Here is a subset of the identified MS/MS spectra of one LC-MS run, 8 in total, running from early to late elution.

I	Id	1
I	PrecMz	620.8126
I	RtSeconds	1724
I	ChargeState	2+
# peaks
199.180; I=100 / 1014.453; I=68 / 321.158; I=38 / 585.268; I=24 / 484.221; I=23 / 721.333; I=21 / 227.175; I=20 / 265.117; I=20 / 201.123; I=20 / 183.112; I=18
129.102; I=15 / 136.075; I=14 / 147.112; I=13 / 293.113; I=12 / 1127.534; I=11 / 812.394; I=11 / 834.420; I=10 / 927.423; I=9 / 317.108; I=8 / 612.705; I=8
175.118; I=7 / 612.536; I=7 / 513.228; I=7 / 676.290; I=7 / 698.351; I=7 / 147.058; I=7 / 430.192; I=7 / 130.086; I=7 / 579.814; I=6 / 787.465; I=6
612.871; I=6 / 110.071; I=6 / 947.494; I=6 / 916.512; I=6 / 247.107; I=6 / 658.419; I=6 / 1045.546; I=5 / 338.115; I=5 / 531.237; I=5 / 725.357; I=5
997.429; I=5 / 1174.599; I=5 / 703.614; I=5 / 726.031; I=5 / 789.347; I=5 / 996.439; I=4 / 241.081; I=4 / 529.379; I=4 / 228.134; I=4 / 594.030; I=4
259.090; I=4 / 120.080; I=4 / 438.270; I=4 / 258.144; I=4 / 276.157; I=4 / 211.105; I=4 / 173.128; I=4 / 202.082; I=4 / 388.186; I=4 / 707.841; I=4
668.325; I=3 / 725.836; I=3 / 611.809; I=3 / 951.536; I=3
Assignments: 147.112 [y1], 321.158 [y2], 484.221 [y3], 585.268 [y4], 698.351 [y5], 812.394 [y6], 927.423 [y7], 1014.453 [y8], 1127.534 [y9], 227.175 [b2], 129.102 [y1-H2O], 130.086 [y1-NH3], 996.439 [y8-H2O], 997.429 [y8-NH3], 199.180 [a2], 611.809 [p-H2O 2+], 173.128 [internal IS-CO], 183.112 [internal IS-H2O], 201.123 [internal IS], 228.134 [internal NL], 247.107 [internal TY-H2O], 265.117 [internal TY], 317.108 [internal SDN], 338.115 [internal YC[+71.0371]], 430.192 [internal ISDN], 136.075 [imm Y]
Putative IDs: {"IISDNLTYC[+71.0371]K": 0.90}

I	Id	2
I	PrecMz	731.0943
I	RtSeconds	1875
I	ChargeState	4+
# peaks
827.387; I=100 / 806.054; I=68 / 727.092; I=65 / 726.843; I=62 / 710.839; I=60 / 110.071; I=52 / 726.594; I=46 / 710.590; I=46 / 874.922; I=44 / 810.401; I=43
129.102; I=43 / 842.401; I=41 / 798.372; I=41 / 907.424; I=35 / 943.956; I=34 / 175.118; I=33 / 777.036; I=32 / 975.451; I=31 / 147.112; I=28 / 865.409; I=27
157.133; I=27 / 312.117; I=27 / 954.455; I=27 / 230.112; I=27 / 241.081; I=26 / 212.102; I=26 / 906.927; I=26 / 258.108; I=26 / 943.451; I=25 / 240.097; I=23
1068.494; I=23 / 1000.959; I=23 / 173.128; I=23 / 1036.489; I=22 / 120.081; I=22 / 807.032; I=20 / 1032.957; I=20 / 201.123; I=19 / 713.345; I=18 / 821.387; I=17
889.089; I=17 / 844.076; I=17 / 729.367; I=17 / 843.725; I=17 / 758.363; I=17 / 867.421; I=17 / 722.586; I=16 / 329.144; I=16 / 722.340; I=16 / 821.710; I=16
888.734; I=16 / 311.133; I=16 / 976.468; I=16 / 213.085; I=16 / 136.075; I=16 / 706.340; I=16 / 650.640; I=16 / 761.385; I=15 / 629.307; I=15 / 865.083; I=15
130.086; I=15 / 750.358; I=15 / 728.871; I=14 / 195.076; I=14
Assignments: 175.118 [y1], 706.340 [y6], 842.401 [y15 2+], 906.927 [y16 2+], 975.451 [y17 2+], 650.640 [y17 3+], 1032.957 [y18 2+], 1068.494 [y19 2+], 750.358 [y20 3+], 798.372 [y22 3+], 827.387 [y23 3+], 865.083 [y24 3+], 258.108 [b2], 329.144 [b3], 865.409 [b16 2+], 810.401 [y15-CH4SO 2+], 874.922 [y16-CH4SO 2+], 943.451 [y17-CH4SO 2+], 1036.489 [y19-CH4SO 2+], 240.097 [b2-H2O], 241.081 [b2-NH3], 311.133 [b3-H2O], 312.117 [b3-NH3], 954.455 [b10-H2O], 230.112 [a2], 726.594 [p-H2O 4+], 726.843 [p-NH3 4+], 173.128 [internal LS-CO], 201.123 [internal LS], 212.102 [internal PN], 110.071 [imm H], 120.081 [imm F], 136.075 [imm Y], 727.092 [p-NH3 4+ M+1], 907.424 [y16 2+ M+1], 943.956 [y17-CH4SO 2+ M+1]
Putative IDs: {"QEALSGSLADHEYTARPNAFGM[+15.9949]AQANR": 0.99}

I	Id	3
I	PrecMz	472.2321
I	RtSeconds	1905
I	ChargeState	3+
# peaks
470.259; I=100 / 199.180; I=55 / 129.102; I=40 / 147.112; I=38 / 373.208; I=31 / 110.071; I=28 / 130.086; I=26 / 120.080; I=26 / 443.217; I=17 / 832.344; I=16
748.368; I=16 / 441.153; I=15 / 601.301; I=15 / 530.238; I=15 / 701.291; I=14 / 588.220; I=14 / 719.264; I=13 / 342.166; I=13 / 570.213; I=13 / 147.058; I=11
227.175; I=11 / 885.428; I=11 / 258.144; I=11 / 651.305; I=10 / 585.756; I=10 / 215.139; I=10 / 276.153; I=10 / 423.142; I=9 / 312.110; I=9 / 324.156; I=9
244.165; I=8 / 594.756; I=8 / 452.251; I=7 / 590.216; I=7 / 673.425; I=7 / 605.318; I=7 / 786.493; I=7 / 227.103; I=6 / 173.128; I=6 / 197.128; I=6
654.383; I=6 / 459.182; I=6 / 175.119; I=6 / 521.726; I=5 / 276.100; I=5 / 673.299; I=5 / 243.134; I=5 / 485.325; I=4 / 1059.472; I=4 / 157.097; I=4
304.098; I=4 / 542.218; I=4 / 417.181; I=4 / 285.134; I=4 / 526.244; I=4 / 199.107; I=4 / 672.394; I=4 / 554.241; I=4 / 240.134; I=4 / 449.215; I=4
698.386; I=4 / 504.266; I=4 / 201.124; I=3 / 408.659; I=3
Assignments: 147.112 [y1], 276.153 [y2], 373.208 [y3], 470.259 [y4], 601.301 [y5], 748.368 [y6], 885.428 [y7], 443.217 [y7 2+], 1059.472 [y8], 530.238 [y8 2+], 594.756 [y9 2+], 651.305 [y10 2+], 227.175 [b2], 129.102 [y1-H2O], 130.086 [y1-NH3], 258.144 [y2-H2O], 452.251 [y4-H2O], 521.726 [y8-NH3 2+], 585.756 [y9-H2O 2+], 199.180 [a2], 199.107 [internal PE-CO], 215.139 [internal LE-CO], 227.103 [internal PE], 243.134 [internal LE], 276.100 [internal EC[+71.0371]-CO], 285.134 [internal HF], 304.098 [internal EC[+71.0371]], 312.110 [internal C[+71.0371]H], 324.156 [internal PPE], 417.181 [internal LEC[+71.0371]], 423.142 [internal EC[+71.0371]H-H2O], 441.153 [internal EC[+71.0371]H], 459.182 [internal C[+71.0371]HF], 554.241 [internal LEC[+71.0371]H], 588.220 [internal EC[+71.0371]HF], 590.216 [internal C[+71.0371]HFM], 110.071 [imm H], 120.080 [imm F]
Putative IDs: {"LLEC[+71.0371]HFMPPEK": 0.90}

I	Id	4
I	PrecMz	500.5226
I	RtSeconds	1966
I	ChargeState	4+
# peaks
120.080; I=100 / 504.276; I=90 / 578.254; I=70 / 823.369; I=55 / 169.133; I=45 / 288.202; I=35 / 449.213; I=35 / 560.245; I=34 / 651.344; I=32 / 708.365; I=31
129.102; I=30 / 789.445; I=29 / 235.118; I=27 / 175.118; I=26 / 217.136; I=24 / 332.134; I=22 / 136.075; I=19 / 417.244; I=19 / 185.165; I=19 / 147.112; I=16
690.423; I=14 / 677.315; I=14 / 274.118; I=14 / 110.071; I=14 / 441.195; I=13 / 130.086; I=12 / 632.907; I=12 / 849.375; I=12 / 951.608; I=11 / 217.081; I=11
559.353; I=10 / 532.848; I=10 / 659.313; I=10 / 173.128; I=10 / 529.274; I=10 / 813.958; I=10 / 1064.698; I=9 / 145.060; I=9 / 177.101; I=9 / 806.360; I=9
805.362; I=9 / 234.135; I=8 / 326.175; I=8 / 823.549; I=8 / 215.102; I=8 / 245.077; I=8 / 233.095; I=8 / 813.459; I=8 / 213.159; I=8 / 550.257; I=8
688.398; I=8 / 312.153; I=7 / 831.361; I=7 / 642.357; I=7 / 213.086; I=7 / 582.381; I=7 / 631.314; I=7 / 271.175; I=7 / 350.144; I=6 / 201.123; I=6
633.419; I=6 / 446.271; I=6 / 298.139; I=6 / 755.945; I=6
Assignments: 147.112 [y1], 173.128 [y3 2+], 951.608 [y8], 1064.698 [y9], 532.848 [y9 2+], 582.381 [y10 2+], 632.907 [y11 2+], 690.423 [y12 2+], 755.945 [y13 2+], 813.459 [y14 2+], 129.102 [y1-H2O], 130.086 [y1-NH3], 217.136 [a2], 813.958 [y14 2+ M+1]
Putative IDs: {"LMEDMDTVIKPRPQVVK": 0.90}
Looks chimeric with: HPDVEVDGFSELR/3 at m/z 500.57, with 175.118 [y1], 235.118 [b2], 288.202 [y2], 350.144 [b3], 417.244 [y3], 449.213 [b4], 504.276 [y4], 578.254 [b5], 651.344 [y5], 708.365 [y6], 849.375 [b8]

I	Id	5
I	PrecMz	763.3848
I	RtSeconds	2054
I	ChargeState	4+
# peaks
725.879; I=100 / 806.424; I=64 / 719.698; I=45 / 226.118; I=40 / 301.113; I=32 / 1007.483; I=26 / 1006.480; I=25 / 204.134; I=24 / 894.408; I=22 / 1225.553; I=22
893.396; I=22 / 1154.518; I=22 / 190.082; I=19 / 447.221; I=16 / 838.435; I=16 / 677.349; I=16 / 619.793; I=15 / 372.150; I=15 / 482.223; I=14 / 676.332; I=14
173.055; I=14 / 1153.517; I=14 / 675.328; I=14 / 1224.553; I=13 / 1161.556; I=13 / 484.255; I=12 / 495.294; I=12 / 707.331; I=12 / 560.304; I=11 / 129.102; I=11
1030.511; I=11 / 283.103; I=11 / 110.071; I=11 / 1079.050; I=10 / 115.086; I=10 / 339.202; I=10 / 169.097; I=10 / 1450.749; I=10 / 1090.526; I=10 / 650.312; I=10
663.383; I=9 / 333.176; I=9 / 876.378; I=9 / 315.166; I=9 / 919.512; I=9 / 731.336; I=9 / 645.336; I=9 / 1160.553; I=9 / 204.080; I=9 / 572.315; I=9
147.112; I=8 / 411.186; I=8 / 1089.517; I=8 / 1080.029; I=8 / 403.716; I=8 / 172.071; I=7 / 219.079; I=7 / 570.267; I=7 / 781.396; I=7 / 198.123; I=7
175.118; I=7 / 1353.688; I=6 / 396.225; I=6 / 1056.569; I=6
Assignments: 175.118 [y1], 572.315 [y6], 806.424 [y8], 403.716 [y8 2+], 919.512 [y9], 1056.569 [y10], 1353.688 [y13], 677.349 [y13 2+], 1450.749 [y14], 725.879 [y14 2+], 484.255 [y14 3+], 838.435 [y16 2+], 1030.511 [y20 2+], 1079.050 [y21 2+], 719.698 [y21 3+], 570.267 [b5], 781.396 [y15-NH3 2+], 204.080 [a2], 339.202 [internal PQL], 396.225 [internal PQLG], 411.186 [internal PPSE], 482.223 [internal PPSEA], 495.294 [internal PQLGV], 645.336 [internal PPEAHL], 110.071 [imm H]
Putative IDs: {"GC[+71.0371]PQLGVPAPPSEAPQPPEAHLPHSAAPAR": 0.90}

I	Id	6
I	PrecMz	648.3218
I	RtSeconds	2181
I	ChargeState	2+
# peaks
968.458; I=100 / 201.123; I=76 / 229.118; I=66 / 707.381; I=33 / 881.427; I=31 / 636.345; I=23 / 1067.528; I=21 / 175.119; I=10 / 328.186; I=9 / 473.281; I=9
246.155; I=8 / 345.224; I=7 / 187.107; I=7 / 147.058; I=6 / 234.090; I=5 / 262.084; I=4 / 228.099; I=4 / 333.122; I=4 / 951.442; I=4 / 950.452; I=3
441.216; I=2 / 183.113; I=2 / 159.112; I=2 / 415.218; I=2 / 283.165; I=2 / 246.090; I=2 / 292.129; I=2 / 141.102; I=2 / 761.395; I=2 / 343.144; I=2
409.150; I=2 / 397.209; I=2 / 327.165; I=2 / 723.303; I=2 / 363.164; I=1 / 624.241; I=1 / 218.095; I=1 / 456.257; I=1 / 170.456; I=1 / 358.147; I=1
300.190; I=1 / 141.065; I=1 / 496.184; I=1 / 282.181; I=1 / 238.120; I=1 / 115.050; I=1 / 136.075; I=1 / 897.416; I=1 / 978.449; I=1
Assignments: 175.119 [y1], 246.155 [y2], 345.224 [y3], 473.281 [y4], 636.345 [y5], 707.381 [y6], 881.427 [y7], 441.216 [y7 2+], 968.458 [y8], 1067.528 [y9], 229.118 [b2], 328.186 [b3], 415.218 [b4], 456.257 [y4-NH3], 950.452 [y8-H2O], 397.209 [b4-H2O], 201.123 [a2], 300.190 [a3], 159.112 [internal VS-CO], 187.107 [internal VS], 218.095 [internal C[+71.0371]A-CO], 234.090 [internal SC[+71.0371]-CO], 246.090 [internal C[+71.0371]A], 262.084 [internal SC[+71.0371]], 292.129 [internal YQ], 333.122 [internal SC[+71.0371]A], 363.164 [internal AYQ], 409.150 [internal C[+71.0371]AY], 496.184 [internal SC[+71.0371]AY], 136.075 [imm Y]
Putative IDs: {"DLVSC[+71.0371]AYQVAR": 0.90}

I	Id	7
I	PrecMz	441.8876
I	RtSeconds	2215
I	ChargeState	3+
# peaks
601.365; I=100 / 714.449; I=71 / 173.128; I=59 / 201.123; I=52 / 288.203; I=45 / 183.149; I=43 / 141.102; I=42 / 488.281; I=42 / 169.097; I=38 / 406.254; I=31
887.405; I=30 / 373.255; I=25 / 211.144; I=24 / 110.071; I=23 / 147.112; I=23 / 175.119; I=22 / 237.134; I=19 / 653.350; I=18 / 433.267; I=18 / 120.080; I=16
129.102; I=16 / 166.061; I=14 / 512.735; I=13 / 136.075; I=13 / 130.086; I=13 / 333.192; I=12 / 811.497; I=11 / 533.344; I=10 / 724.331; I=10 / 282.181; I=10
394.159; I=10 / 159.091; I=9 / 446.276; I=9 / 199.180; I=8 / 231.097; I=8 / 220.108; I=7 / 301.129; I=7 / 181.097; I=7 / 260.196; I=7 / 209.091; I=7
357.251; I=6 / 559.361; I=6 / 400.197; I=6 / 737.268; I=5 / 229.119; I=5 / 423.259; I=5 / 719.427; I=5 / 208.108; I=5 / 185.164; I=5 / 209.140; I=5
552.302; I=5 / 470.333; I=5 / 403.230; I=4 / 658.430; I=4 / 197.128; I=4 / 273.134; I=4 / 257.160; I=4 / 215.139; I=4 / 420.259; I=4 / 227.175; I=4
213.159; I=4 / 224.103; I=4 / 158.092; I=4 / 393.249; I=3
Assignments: 175.119 [y1], 288.203 [y2], 403.230 [y3], 887.405 [y6], 512.735 [y7 2+], 201.123 [b2], 158.092 [y1-NH3], 282.181 [b3-H2O], 173.128 [a2], 400.197 [internal VHY], 110.071 [imm H], 120.080 [imm F], 136.075 [imm Y]
Putative IDs: {"SLVHYC[+71.0371]FDLR": 0.90}

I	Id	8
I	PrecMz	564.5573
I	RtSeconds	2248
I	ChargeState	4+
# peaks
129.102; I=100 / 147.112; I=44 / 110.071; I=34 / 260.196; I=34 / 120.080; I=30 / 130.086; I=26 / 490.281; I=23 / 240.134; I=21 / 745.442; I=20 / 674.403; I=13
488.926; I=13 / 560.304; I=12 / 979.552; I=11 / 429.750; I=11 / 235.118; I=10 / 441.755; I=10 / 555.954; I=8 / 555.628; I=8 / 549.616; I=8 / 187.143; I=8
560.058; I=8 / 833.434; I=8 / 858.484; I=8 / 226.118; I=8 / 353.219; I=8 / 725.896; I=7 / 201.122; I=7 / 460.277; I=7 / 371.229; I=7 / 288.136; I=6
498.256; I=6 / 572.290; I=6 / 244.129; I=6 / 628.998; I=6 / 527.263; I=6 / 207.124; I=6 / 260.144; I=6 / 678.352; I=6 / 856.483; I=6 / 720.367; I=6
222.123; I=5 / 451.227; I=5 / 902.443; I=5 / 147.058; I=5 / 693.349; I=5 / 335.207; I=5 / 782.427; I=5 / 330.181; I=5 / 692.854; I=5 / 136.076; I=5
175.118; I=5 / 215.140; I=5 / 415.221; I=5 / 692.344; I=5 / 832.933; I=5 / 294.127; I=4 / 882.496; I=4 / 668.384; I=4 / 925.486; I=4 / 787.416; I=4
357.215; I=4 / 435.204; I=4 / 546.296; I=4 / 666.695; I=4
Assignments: 147.112 [y1], 260.196 [y2], 460.277 [y4], 674.403 [y6], 745.442 [y7], 882.496 [y8], 441.755 [y8 2+], 979.552 [y9], 490.281 [y9 2+], 668.384 [y12 2+], 725.896 [y13 2+], 628.998 [y16 3+], 666.695 [y17 3+], 371.229 [b3], 692.344 [b5], 129.102 [y1-H2O], 130.086 [y1-NH3], 240.134 [b2-H2O], 353.219 [b3-H2O], 527.263 [b4-H2O], 787.416 [b6-H2O], 902.443 [b7-H2O], 678.352 [b11-H2O 2+], 832.933 [b14-H2O 2+], 925.486 [b16-NH3 2+], 560.058 [p-H2O 4+], 560.304 [p-NH3 4+], 187.143 [internal TI-CO], 207.124 [internal PH-CO], 215.140 [internal TI], 235.118 [internal PH], 244.129 [internal DK], 260.144 [internal LC[+71.0371]-CO], 288.136 [internal LC[+71.0371]], 357.215 [internal LDK], 435.204 [internal LC[+71.0371]F], 110.071 [imm H], 120.080 [imm F], 833.434 [b14-H2O 2+ M+1]
Putative IDs: {"EKLC[+71.0371]FLDKVEPHATIAEIK": 0.90}

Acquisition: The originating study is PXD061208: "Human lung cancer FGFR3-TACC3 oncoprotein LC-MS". This sample is of Homo sapiens origin. Sample details: strain: A549; material: cell lysate immunoprecipitate; genotype: FGFR3 overexpression; extract: anti-FLAG immunoprecipitation. Digest: trypsin. Instrument: Orbitrap Exploris 480, HCD.